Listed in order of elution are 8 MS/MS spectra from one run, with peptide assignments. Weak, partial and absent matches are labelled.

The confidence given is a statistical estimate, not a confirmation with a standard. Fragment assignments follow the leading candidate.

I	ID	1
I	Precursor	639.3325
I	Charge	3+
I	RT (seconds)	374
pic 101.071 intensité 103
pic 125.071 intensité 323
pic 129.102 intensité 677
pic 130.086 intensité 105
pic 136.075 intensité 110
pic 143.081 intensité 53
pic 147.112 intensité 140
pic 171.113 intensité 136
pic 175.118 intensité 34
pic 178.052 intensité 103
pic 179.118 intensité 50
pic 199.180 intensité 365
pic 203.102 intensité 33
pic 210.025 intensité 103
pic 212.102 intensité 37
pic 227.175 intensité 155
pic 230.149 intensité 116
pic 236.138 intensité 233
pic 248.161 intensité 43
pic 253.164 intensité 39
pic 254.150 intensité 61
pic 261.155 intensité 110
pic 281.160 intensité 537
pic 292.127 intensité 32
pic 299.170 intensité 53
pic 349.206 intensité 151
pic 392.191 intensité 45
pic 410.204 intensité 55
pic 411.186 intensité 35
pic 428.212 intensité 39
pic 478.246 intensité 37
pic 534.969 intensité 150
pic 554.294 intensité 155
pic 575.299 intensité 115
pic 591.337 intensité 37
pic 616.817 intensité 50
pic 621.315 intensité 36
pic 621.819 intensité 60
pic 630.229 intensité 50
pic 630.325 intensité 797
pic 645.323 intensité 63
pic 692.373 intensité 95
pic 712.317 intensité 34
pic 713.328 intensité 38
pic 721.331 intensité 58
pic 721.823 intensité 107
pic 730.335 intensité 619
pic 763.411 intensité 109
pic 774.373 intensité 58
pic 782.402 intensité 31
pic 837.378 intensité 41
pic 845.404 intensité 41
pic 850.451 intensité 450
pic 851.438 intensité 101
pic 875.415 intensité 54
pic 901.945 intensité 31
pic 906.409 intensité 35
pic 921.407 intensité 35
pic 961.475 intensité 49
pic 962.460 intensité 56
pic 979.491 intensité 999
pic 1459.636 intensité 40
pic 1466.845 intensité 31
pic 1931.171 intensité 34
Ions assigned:
  147.112 y1 +K
  261.155 y2 +N
  645.323 y5 +QQQ
  774.373 y6 +E
  875.415 y7 +T
  730.335 y13^2+
  227.175 b2 +IL
  129.102 y1-H2O
  130.086 y1-NH3
  721.331 y13-H2O^2+
  721.823 y13-NH3^2+
  199.180 a2
  411.186 PPTD internal
  101.071 immonium Q
Match: ILTKPPTDSSTEQQQNK with an M+1 precursor
Chance of being right: 99%
Other contenders: none in contention
Mods: none | Calculated monoisotopic mass: 1913.9694 Da | Matched intensity: 30% | Order not shown by the fragments: T3-K4, P5-S10

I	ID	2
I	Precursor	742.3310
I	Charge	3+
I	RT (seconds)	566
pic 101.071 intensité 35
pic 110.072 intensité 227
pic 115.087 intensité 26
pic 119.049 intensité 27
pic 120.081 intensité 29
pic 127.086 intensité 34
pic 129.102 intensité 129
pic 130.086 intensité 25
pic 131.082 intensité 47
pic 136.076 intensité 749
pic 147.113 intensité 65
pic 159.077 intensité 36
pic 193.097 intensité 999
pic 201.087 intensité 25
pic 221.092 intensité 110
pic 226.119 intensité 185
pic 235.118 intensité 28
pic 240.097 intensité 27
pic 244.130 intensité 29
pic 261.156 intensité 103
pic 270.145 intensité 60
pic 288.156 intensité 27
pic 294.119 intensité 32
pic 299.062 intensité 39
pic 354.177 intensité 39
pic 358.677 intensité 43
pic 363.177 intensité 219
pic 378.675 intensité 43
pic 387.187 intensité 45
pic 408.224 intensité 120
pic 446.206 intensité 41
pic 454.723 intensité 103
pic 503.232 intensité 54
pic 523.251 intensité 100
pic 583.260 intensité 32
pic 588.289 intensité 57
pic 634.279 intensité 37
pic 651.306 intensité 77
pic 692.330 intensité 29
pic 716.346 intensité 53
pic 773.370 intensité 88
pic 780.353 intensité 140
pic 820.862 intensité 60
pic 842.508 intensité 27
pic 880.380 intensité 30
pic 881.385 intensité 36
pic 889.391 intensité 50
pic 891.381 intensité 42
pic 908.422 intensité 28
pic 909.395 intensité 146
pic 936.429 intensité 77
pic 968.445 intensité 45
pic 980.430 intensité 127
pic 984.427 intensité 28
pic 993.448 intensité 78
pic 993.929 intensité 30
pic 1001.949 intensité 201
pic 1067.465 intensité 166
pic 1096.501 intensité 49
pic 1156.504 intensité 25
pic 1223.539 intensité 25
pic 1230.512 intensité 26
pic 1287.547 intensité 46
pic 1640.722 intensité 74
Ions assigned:
  147.113 y1 +K
  261.156 y2 +N
  131.082 y2^2+
  408.224 y3 +F
  523.251 y4 +D
  651.306 y5 +Q
  780.353 y6 +E
  909.395 y7 +E
  980.430 y8 +A
  1067.465 y9 +S
  1230.512 y10 +Y
  1287.547 y11 +G
  1640.722 y14 +PQQ
  820.862 y14^2+
  889.391 y15^2+ +H
  1001.949 y17^2+ +PQ
  221.092 b2 +GY
  446.206 b4 +PQ
  583.260 b5 +H
  936.429 b8 +PQQ
  993.448 b9 +G
  1156.504 b10 +Y
  129.102 y1-H2O
  130.086 y1-NH3
  244.130 y2-NH3
  634.279 y5-NH3
  891.381 y7-H2O
  880.380 y15-H2O^2+
  193.097 a2
  159.077 SA internal
  201.087 AE internal
  226.119 PQ internal
  235.118 HP internal
  354.177 PQQ internal
  363.177 PQH internal
  588.289 PQHPQ internal
  716.346 PQHPQQ internal
  101.071 immonium Q
  110.072 immonium H
  120.081 immonium F
  136.076 immonium Y
Match: GYPQHPQQGYSAEEQDFNK with an M+2 precursor
Chance of being right: 99%
Other contenders: none in contention
Mods: none | Calculated monoisotopic mass: 2221.9665 Da | Matched intensity: 84% | Order not shown by the fragments: G1-Y2, P3-Q4, P6-Q8

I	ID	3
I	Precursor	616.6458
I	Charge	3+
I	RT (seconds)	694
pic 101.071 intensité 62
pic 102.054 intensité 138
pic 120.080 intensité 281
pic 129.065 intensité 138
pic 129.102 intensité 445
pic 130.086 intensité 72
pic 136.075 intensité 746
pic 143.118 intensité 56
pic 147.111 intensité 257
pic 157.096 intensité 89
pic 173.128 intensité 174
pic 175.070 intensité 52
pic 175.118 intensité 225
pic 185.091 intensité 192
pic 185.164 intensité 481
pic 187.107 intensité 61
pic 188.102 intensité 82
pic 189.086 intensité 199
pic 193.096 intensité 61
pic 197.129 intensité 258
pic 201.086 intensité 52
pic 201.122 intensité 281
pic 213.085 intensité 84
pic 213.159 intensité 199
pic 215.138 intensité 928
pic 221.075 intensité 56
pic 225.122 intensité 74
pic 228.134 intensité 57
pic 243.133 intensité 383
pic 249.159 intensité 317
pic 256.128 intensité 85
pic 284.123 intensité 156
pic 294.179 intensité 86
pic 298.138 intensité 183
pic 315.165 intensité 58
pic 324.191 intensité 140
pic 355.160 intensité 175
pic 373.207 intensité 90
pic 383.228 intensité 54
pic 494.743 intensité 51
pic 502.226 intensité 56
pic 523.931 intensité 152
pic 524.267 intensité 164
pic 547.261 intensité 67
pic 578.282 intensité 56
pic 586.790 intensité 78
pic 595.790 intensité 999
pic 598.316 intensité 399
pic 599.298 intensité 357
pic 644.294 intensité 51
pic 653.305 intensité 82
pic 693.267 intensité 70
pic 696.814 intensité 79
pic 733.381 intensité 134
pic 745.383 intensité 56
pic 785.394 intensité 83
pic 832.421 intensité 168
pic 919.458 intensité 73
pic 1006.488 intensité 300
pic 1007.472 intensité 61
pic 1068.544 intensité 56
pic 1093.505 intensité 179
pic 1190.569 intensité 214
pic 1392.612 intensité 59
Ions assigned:
  147.111 y1 +K
  294.179 y2 +F
  745.383 y6
  373.207 y6^2+
  832.421 y7 +S
  919.458 y8 +S
  1006.488 y9 +S
  1093.505 y10 +S
  547.261 y10^2+
  1190.569 y11 +P
  595.790 y11^2+
  653.305 y12^2+ +D
  1392.612 y13 +S
  696.814 y13^2+
  243.133 b2 +EI
  129.102 y1-H2O
  130.086 y1-NH3
  494.743 y9-H2O^2+
  586.790 y11-H2O^2+
  644.294 y12-H2O^2+
  225.122 b2-H2O
  324.191 b3-H2O
  102.054 a1
  215.138 a2
  157.096 PS-CO internal
  173.128 IS-CO internal
  175.070 SS internal
  185.091 PS internal
  185.164 IV-CO internal
  201.122 IS internal
  213.085 DP internal
  213.159 IV internal
  228.134 IN internal
  315.165 SIN internal
  120.080 immonium F
Match: EIVISDPSSSSSINHFK with an M+1 precursor
Chance of being right: 99%
Other contenders: none in contention
Mods: none | Calculated monoisotopic mass: 1845.9109 Da | Matched intensity: 61% | Order not shown by the fragments: E1-I2, V3-I4, S12-H15

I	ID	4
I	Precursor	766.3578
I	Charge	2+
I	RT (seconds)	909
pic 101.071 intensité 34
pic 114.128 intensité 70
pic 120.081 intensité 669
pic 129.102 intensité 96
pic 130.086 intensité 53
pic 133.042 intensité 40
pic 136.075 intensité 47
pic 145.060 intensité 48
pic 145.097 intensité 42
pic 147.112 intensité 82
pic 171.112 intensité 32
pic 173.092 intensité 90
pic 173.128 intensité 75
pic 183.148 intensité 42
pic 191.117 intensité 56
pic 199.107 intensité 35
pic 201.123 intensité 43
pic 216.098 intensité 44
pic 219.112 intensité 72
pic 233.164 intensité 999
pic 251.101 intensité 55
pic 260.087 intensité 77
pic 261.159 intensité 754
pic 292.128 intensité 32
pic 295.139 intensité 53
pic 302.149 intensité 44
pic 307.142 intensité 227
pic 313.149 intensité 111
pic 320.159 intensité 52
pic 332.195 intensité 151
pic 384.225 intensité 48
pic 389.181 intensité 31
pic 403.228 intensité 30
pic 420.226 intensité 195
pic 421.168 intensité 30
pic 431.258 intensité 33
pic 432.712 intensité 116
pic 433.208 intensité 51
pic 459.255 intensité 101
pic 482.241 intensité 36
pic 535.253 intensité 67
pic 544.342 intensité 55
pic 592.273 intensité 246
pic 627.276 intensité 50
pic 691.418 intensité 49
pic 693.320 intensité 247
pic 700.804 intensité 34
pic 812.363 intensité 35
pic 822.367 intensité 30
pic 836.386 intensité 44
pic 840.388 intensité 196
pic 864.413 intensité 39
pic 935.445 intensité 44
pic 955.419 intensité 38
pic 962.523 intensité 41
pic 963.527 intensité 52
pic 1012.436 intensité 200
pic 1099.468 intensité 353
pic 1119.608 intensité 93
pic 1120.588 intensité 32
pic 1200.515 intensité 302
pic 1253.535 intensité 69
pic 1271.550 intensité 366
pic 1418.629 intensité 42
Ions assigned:
  147.112 y1 +K
  307.142 y2 +C(+57.02)
  420.226 y3 +L
  535.253 y4 +D
  592.273 y5 +G
  693.320 y6 +T
  840.388 y7 +F
  1012.436 y8 +D(+57.02)
  1099.468 y9 +S
  1200.515 y10 +T
  1271.550 y11 +A
  1418.629 y12 +F
  261.159 b2 +LF
  332.195 b3 +A
  129.102 y1-H2O
  130.086 y1-NH3
  1253.535 y11-H2O
  627.276 y11-H2O^2+
  700.804 y12-H2O^2+
  233.164 a2
  145.097 AT-CO internal
  173.092 AT internal
  191.117 FA-CO internal
  219.112 FA internal
  260.087 SD(+57.02) internal
  302.149 FAT-H2O internal
  320.159 FAT internal
  421.168 D(+57.02)FT internal
  120.081 immonium F
  133.042 immonium C(cam)
Match: LFATSD(+57.02)FTGDLC(+57.02)K
Chance of being right: 75%
Other contenders: none in contention

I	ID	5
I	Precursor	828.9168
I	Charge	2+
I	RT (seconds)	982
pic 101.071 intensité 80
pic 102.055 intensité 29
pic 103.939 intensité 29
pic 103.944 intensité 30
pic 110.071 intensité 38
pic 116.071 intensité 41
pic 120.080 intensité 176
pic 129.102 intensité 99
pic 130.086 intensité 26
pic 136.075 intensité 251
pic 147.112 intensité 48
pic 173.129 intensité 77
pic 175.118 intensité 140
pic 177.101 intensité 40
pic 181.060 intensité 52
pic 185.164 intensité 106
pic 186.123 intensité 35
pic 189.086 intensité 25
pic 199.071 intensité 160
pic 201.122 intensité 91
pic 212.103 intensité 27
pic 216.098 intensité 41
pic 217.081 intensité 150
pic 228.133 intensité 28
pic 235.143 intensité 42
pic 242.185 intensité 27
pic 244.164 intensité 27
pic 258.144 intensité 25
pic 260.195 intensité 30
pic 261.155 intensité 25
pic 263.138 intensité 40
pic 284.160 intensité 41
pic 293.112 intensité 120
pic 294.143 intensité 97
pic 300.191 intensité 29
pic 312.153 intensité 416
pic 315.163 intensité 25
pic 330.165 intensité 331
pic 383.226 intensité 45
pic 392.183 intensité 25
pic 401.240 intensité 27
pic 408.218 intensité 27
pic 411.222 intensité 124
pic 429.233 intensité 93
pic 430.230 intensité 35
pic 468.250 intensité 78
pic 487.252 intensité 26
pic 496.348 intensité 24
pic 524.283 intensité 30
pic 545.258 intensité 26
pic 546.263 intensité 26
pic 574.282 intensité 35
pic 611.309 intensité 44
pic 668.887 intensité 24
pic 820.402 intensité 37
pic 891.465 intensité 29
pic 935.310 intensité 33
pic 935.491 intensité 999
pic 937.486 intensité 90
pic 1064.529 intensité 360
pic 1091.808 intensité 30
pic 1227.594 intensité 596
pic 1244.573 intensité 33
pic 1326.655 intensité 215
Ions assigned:
  175.118 y1 +R
  524.283 y4 +TTF
  611.309 y5 +S
  935.491 y8 +PNL
  468.250 y8^2+
  1064.529 y9 +E
  1227.594 y10 +Y
  1326.655 y11 +V
  217.081 b2 +ES
  330.165 b3 +I
  429.233 b4 +V
  199.071 b2-H2O
  312.153 b3-H2O
  411.222 b4-H2O
  574.282 b5-H2O
  102.055 a1
  189.086 a2
  401.240 a4
  173.129 SI-CO internal
  201.122 SI internal
  212.103 PN internal
  228.133 NL internal
  235.143 VY-CO internal
  263.138 VY internal
  293.112 YE internal
  300.191 SIV internal
  315.163 NLS internal
  392.183 VYE internal
  120.080 immonium F
  136.075 immonium Y
Match: ESIVYEPNLSTTFR with an M+1 precursor
Chance of being right: 99%
Other contenders: none in contention
Mods: none | Calculated monoisotopic mass: 1654.8203 Da | Matched intensity: 77% | Order not shown by the fragments: E1-S2, P7-L9, T11-F13

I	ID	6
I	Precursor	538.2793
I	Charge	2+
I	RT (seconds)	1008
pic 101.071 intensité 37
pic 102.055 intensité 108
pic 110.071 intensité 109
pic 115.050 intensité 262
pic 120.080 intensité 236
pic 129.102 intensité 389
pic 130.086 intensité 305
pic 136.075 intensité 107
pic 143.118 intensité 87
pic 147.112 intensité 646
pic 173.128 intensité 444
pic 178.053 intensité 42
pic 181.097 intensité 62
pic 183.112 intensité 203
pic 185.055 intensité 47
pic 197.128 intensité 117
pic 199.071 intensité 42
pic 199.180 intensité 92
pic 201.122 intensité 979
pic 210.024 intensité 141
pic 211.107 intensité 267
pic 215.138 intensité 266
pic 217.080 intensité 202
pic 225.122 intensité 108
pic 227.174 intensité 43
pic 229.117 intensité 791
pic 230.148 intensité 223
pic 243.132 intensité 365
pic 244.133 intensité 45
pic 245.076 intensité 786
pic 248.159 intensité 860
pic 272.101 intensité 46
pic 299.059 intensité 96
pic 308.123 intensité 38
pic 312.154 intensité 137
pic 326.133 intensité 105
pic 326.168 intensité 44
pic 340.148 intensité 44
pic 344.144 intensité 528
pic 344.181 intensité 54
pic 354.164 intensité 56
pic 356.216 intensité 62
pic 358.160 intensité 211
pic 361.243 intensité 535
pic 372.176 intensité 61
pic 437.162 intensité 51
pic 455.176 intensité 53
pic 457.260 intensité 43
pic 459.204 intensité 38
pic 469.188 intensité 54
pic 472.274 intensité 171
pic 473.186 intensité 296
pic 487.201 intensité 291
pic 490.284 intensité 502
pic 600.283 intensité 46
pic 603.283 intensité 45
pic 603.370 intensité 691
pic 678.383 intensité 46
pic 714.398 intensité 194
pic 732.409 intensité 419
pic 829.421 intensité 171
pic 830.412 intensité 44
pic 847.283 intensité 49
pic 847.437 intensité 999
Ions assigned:
  147.112 y1 +K
  248.159 y2 +T
  361.243 y3 +L
  490.284 y4 +E
  603.370 y5 +L
  732.409 y6 +E
  847.437 y7 +D
  229.117 b2 +(+27.99)-SI
  344.144 b3 +D
  473.186 b4 +E
  129.102 y1-H2O
  130.086 y1-NH3
  230.148 y2-H2O
  472.274 y4-H2O
  714.398 y6-H2O
  829.421 y7-H2O
  830.412 y7-NH3
  211.107 b2-H2O
  326.133 b3-H2O
  455.176 b4-H2O
  201.122 a2
  197.128 LT-H2O internal
  215.138 LT internal
  217.080 DE-CO internal
  225.122 EL-H2O internal
  243.132 EL internal
  245.076 DE internal
  326.168 ELT-H2O internal
  340.148 IDE-H2O internal
  344.181 ELT internal
  354.164 ELE-H2O internal
  356.216 LEL internal
  358.160 IDE internal
  372.176 ELE internal
  457.260 LELT internal
  487.201 DELE internal
  102.055 immonium E
Match: (+27.99)-SIDELELTK
Chance of being right: 80%
Other contenders: S(+27.99)IDELELTK (prob. 10%)

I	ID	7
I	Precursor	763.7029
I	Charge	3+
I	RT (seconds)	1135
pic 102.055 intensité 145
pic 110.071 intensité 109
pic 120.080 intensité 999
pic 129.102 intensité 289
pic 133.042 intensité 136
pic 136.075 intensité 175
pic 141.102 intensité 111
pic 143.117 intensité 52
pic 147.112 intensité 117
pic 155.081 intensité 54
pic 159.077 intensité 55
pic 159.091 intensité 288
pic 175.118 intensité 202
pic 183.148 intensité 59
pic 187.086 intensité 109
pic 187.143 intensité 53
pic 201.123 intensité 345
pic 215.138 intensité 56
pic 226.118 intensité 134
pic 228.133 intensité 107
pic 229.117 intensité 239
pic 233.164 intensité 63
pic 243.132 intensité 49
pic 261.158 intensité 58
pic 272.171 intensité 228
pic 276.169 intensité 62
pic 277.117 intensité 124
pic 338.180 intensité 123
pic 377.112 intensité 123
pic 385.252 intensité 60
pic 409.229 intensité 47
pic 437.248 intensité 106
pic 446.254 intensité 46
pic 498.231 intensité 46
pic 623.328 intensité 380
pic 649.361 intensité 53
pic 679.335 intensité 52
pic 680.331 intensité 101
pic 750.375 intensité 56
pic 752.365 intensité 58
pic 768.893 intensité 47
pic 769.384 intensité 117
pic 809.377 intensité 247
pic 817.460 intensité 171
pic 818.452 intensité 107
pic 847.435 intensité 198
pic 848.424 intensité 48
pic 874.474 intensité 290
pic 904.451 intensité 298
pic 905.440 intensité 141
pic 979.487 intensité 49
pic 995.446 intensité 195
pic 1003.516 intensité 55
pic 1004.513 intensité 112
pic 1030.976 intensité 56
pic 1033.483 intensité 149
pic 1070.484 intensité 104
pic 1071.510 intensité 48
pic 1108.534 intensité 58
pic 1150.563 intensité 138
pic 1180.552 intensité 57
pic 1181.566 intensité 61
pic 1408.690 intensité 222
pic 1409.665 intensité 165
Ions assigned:
  175.118 y1 +R
  623.328 y5
  752.365 y6 +E
  1070.484 y9 +GNF
  1408.690 y12 +PQI
  768.893 y13^2+ +K
  229.117 b2 +VE
  995.446 y8-H2O
  498.231 y8-H2O^2+
  201.123 a2
  377.112 C(+57.02)TD internal
  102.055 immonium E
  120.080 immonium F
  133.042 immonium C(cam)
Match: VEC(+57.02)TDFKPQIGNFEPFFGR with an M+1 precursor
Chance of being right: 85%
Other contenders: none in contention
Mods: carbamidomethylation on C3 | Calculated monoisotopic mass: 2287.0732 Da | Matched intensity: 37% | Order not shown by the fragments: V1-E2, C3-F6, P8-I10, G11-F13, P15-G18

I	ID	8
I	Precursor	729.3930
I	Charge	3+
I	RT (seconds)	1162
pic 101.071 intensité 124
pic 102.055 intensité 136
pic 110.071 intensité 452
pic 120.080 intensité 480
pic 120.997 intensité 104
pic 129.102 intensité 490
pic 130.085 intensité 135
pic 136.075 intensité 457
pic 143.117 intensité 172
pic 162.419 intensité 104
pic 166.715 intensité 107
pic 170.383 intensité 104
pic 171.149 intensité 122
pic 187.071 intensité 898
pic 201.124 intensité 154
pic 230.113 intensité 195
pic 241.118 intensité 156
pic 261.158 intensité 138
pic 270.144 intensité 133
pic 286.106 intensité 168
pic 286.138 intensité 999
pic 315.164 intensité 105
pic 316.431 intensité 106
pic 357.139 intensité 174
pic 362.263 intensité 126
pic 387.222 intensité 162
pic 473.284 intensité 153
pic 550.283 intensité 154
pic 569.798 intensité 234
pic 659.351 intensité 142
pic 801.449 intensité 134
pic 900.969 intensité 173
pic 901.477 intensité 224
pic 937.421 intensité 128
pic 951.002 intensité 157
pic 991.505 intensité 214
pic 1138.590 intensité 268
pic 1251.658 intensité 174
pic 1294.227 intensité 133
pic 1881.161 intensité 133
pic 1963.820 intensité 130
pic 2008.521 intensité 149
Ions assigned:
  473.284 y4
  659.351 y6 +GE
  1138.590 y10
  569.798 y10^2+
  1251.658 y11 +I
  900.969 y16^2+
  187.071 b2 +DA
  286.138 b3 +V
  201.124 SL internal
  230.113 QT internal
  387.222 VSSL internal
  101.071 immonium Q
  102.055 immonium E
  110.071 immonium H
  136.075 immonium Y
  901.477 y16^2+ isotope
Match: DAVVSSLVYIHQTIGEANIR with an M+1 precursor
Chance of being right: 90%
Other contenders: none in contention
Mods: none | Calculated monoisotopic mass: 2184.1539 Da | Matched intensity: 54% | Order not shown by the fragments: D1-A2, S5-Y9, H11-I14, G15-E16, A17-R20

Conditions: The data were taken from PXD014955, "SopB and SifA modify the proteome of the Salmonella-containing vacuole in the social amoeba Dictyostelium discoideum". The study's record names Dictyostelium discoideum and Salmonella enterica subsp. enterica serovar Typhimurium str. 14028S. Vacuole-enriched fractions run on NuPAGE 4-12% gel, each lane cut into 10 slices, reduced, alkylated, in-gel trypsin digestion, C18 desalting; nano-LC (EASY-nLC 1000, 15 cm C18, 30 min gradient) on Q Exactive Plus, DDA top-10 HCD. Peptides were generated by digestion with trypsin. Fragmentation was carried out by HCD.